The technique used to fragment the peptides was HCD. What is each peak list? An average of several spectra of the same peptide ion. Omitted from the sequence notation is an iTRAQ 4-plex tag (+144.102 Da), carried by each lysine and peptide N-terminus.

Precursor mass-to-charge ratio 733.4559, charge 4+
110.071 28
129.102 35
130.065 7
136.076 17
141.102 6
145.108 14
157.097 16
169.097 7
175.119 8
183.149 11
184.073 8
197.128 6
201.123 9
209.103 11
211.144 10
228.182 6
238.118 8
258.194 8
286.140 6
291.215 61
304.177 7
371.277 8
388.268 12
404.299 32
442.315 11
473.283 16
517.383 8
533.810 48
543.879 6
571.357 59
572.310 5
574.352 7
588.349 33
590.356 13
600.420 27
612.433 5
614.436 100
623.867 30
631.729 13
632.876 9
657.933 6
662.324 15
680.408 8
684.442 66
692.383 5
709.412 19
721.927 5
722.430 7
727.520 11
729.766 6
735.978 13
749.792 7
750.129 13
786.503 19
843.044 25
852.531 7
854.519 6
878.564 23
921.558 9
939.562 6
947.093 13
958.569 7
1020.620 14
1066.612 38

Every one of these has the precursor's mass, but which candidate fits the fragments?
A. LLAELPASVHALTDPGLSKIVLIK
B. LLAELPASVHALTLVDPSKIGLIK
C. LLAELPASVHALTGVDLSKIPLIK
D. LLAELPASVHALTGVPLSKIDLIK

C, namely LLAELPASVHALTGVDLSKIPLIK. Matched b and y ion counts: 20 for A, 20 for B, 25 for C and 21 for D.

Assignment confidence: high
Matched peaks:
- H immonium, 110.07
- internal GV-CO, 129.10
- internal PA-CO, 141.10
- tag ion, 145.11
- internal GV, 157.10
- internal PA, 169.10
- internal LP-CO, 183.15
- internal LS, 201.12
- internal HA, 209.10
- internal LP, 211.14
- b1, 258.19
- y1, 291.22
- b2, 371.28
- y2, 404.30
- b3, 442.32
- y3, 517.38
- y7++, 543.88
- b4, 571.36
- b10++, 588.35
- y8++, 600.42
- y4, 614.44
- b11++, 623.87
- y15+++, 631.73
- y9++, 657.93
- b12++, 680.41
- b5, 684.44
- b13-H2O++, 721.93
- b13-H2O++ isotope, 722.43
- y5, 727.52
- y11++, 735.98
- y19+++, 749.79
- y19+++ isotope, 750.13
- y12++, 786.50
- y13++, 843.04
- b7, 852.53
- y14++, 878.56
- b8-H2O, 921.56
- b8, 939.56
- y15++, 947.09
- b9-H2O, 1020.62